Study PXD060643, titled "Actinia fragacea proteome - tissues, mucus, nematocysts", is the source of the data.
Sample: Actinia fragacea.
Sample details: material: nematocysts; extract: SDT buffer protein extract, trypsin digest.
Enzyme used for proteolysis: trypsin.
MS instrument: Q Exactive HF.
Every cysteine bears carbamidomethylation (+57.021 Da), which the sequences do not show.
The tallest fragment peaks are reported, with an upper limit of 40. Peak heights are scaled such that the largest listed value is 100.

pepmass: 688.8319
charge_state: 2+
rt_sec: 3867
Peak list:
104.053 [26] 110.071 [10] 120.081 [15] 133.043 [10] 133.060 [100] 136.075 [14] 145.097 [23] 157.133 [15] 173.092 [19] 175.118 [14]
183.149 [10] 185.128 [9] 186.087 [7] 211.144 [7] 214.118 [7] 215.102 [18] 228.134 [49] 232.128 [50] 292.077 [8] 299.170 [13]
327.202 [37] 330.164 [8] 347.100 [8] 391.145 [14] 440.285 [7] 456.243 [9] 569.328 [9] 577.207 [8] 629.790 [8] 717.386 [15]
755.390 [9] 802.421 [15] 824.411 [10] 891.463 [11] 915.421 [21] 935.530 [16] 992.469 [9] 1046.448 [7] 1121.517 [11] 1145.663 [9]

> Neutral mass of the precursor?
A neutral mass of 1375.649 Da follows from (m/z − 1.00728) × 2.

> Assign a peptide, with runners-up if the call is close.
INVLEGECMVVN
Confidence in the match: secure
Close rivals: none close

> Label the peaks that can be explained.
| m/z | ion |
|---|---|
| 104.053 | imm. M |
| 133.043 | imm. C(cam) |
| 133.060 | y1 |
| 214.118 | y2-H2O |
| 215.102 | y2-NH3 |
| 228.134 | b2 |
| 232.128 | y2 |
| 292.077 | int(CM) |
| 327.202 | b3 |
| 347.100 | int(GEC) |
| 391.145 | int(CMV) |
| 440.285 | b4 |
| 456.243 | int(NVLE) |
| 569.328 | b5 |
| 755.390 | b7 |
| 915.421 | b8 |

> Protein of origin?
Major antigen-like (LOC116302485, A0A6P8ILG1, Actinia tenebrosa), residues 810 to 821.